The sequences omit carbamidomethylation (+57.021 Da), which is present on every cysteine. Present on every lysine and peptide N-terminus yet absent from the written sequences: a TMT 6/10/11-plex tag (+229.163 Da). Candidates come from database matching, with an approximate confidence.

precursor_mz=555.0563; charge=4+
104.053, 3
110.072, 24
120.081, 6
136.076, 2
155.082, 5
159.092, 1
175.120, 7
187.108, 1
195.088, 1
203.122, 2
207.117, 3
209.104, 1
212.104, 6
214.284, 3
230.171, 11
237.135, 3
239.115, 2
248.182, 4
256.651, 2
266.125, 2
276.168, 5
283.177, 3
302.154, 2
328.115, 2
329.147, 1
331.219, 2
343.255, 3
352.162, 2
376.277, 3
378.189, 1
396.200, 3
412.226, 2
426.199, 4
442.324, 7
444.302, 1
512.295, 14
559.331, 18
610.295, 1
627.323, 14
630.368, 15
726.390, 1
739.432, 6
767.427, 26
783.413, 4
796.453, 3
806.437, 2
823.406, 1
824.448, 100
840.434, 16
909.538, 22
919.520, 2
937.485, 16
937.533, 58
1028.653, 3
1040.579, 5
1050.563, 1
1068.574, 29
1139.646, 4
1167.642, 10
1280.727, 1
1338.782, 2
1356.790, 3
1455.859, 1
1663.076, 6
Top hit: TIDAHGLMVLPGGVDVHTR
Confidence: 0.99
Precursor mass error: +1.0 ppm | Matched intensity: 89% | Bond coverage: 18 of 18 | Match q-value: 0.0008 | Protein's organism: Homo sapiens | Measured neutral mass: 2216.196 Da
Ions assigned:
104.053, 3 [Imm-M]
110.072, 24 [Imm-H]
120.081, 6 [n/a]
136.076, 2 [n/a]
155.082, 5 [internal-PG]
159.092, 1 [n/a]
175.120, 7 [y1]
187.108, 1 [n/a]
195.088, 1 [internal-HG]
203.122, 2 [n/a]
207.117, 3 [y3++]
209.104, 1 [internal-AH]
212.104, 6 [internal-PGG]
214.284, 3 [n/a]
230.171, 11 [intact tag]
237.135, 3 [internal-VH]
239.115, 2 [internal-HT]
248.182, 4 [n/a]
256.651, 2 [y4++]
266.125, 2 [internal-AHG]
276.168, 5 [y2]
283.177, 3 [n/a]
302.154, 2 [internal-GLM]
328.115, 2 [n/a]
329.147, 1 [internal-GGVD]
331.219, 2 [b1]
343.255, 3 [n/a]
352.162, 2 [internal-DVH]
376.277, 3 [n/a]
378.189, 1 [n/a]
396.200, 3 [y3-NH3]
412.226, 2 [n/a]
426.199, 4 [internal-PGGVD]
442.324, 7 [n/a]
444.302, 1 [b2]
512.295, 14 [y4]
559.331, 18 [b3]
610.295, 1 [y5-NH3]
627.323, 14 [y5]
630.368, 15 [b4]
726.390, 1 [y6]
739.432, 6 [a5]
767.427, 26 [b5]
783.413, 4 [y7]
796.453, 3 [a6]
806.437, 2 [b6-H2O]
823.406, 1 [y8-NH3]
824.448, 100 [b6]
840.434, 16 [y8]
909.538, 22 [a7]
919.520, 2 [b7-H2O]
937.485, 16 [y9]
937.533, 58 [b7]
1028.653, 3 [n/a]
1040.579, 5 [a8]
1050.563, 1 [y10]
1068.574, 29 [b8]
1139.646, 4 [a9]
1167.642, 10 [b9]
1280.727, 1 [b10]
1338.782, 2 [n/a]
1356.790, 3 [n/a]
1455.859, 1 [n/a]
1663.076, 6 [n/a]

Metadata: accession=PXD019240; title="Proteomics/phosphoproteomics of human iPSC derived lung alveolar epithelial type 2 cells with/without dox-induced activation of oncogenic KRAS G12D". Sample species: Homo sapiens. Proteins were digested with trypsin. Run on Q Exactive HF-X. Note that fragments of known charge are reported as if singly charged.